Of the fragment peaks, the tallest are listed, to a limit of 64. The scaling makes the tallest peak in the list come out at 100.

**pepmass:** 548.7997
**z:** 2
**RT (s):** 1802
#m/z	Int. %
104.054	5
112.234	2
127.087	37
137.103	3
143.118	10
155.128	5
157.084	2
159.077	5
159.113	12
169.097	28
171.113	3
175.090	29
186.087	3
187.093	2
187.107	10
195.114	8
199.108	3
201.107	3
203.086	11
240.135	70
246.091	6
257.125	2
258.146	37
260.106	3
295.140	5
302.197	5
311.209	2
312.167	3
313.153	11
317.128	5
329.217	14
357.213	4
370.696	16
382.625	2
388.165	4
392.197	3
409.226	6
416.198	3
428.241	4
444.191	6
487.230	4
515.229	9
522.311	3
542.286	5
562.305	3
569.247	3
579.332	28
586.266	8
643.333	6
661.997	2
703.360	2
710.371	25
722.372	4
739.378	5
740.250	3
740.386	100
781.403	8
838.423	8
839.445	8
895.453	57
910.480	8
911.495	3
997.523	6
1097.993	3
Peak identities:
155.128,y1
428.241,y4
542.286,y5
643.333,y6
740.386,y7
370.696,y7(2+)
839.445,y8
910.480,y9
997.523,y10
187.107,b2
258.146,b3
357.213,b4
722.372,y7-H2O
169.097,b2-H2O
240.135,b3-H2O
159.113,a2
329.217,a4
143.118,internal AV-CO
159.077,internal SA
171.113,internal AV
175.090,internal MA-CO
199.108,internal PT
203.086,internal MA
246.091,internal NM
295.140,internal PTN-H2O
313.153,internal PTN
317.128,internal NMA
388.165,internal NMAA
444.191,internal PTNM
515.229,internal PTNMA
586.266,internal PTNMAA
104.054,immonium M
Peptide: VSAVPTNMAAK(+8.01)
Conf.: 99%
Competing matches: none
Modified residues: a heavy SILAC label on K11
Chemical formula: C40[13C]6H81N11[15N]2O15S
Monoisotopic mass: 1095.5838 Da
Mass error: +1.0 ppm
Source protein: Zinc finger RNA-binding protein (ZFR, Q96KR1)
Location: 485-495
Measured neutral mass: 1095.585 Da
Order not fixed by the main ion series: M8-A10

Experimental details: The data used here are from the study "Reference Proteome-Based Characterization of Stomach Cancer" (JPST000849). Sample origin: Homo sapiens. The sample: strain: MKN-74; material: cells; health: stomach cancer; fraction: fraction 7. Enzymatic digestion was performed using trypsin. Fragmentation was carried out by HCD, with Q Exactive as the instrument.